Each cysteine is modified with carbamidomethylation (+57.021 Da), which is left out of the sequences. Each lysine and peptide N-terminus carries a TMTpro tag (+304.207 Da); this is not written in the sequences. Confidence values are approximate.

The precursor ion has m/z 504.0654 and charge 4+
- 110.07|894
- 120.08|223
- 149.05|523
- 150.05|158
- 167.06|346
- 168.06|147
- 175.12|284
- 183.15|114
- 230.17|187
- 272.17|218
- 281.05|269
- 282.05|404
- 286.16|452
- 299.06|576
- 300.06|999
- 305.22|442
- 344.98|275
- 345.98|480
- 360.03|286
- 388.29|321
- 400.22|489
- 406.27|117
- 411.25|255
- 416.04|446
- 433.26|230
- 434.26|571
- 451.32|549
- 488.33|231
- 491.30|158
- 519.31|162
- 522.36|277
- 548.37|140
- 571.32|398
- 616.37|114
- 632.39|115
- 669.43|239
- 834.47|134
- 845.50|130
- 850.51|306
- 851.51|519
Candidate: EHLDKLFAK (confidence 0.99)
Modified residues: only the fixed ones
Calculated mass: 2012.2240 Da
Precursor mass error: +4.2 ppm
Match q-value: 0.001
From protein: Voltage-dependent calcium channel subunit alpha-2/delta-3 (Cacna2d3, Q9Z1L5)
Organism: Mus musculus
Order not shown by the fragments: L3-D4
Assignments: 451.32 -> y1; 522.36 -> y2; 669.43 -> y3; 434.26 -> b1; 571.32 -> b2; 286.16 -> b2 2+; 400.22 -> b4 2+; 616.37 -> b5 2+; 411.25 -> b5 3+; 406.27 -> a1; 110.07 -> imm. H; 120.08 -> imm. F; 305.22 -> whole tag

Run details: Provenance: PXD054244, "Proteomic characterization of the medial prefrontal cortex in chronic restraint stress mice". This one is from Mus musculus. Sample details: material: medial prefrontal cortex. Enzyme used for proteolysis: trypsin. MS used: Orbitrap Fusion Lumos.